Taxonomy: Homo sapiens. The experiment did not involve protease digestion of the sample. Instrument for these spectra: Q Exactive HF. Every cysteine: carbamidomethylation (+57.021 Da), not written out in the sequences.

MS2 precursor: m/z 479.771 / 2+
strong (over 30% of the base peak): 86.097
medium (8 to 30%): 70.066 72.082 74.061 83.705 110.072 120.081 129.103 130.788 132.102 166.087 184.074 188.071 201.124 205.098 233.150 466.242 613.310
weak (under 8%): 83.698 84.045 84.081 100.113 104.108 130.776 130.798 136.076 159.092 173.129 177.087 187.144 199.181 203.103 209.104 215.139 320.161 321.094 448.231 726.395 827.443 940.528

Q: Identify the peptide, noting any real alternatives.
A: HAASVFLTL (0.99)

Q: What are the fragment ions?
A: 72.082 = imm(V), 74.061 = imm(T), 86.097 = imm(L/I), 110.072 = imm(H), 120.081 = imm(F), 132.102 = y1, 209.104 = b2, 215.139 = y2-H2O, 233.150 = y2, 448.231 = b5-H2O, 466.242 = b5, 613.310 = b6, 726.395 = b7, 827.443 = b8

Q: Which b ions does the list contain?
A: b2, b5, b6, b7 and b8.